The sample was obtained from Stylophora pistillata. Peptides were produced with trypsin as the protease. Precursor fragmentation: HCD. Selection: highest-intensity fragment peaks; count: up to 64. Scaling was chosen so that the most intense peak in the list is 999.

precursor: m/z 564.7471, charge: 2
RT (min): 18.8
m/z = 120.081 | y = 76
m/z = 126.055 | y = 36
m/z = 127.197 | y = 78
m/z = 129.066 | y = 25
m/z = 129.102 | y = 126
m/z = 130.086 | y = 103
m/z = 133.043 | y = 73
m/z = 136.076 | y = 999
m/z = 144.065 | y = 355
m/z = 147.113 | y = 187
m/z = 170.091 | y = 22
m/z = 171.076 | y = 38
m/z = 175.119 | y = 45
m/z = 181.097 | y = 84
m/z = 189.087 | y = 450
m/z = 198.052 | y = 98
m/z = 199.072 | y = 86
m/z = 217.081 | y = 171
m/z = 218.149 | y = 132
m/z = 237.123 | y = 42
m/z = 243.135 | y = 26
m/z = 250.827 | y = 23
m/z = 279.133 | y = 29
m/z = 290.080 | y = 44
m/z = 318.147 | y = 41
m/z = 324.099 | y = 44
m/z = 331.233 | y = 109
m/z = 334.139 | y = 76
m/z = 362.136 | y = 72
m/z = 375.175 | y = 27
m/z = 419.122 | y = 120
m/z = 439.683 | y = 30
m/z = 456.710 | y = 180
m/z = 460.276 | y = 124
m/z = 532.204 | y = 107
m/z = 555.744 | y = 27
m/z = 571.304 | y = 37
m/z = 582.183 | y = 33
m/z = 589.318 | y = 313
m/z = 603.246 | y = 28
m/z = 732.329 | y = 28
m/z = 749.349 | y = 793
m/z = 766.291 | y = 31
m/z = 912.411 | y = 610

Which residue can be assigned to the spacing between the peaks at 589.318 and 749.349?
That is a gap of 160.031, so it matches cysteine (C) with carbamidomethylation (residue mass 160.031).

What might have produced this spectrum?
DTYC[Carbamidomethyl]EELAK
Match confidence: 0.99

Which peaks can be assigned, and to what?
y1-H2O	129.102
y1-NH3	130.086
Imm-C(cam)	133.043
Imm-Y	136.076
y1	147.113
a2	189.087
b2-H2O	199.072
b2	217.081
y2	218.149
int. EL	243.135
int. C[Carbamidomethyl]E	290.080
int. YC[Carbamidomethyl]	324.099
y3	331.233
b3-H2O	362.136
y6^2+	375.175
int. C[Carbamidomethyl]EE	419.122
y7^2+	456.710
y4	460.276
int. C[Carbamidomethyl]EEL	532.204
parent-H2O^2+	555.744
y5-H2O	571.304
int. YC[Carbamidomethyl]EE	582.183
y5	589.318
y6-NH3	732.329
y6	749.349
y7	912.411

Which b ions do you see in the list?
b2.

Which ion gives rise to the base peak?
m/z 136.076 is due to Imm-Y, that is, the immonium ion of tyrosine.

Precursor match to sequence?
Referenced to the computed m/z of 564.7475, the error is -0.7 ppm.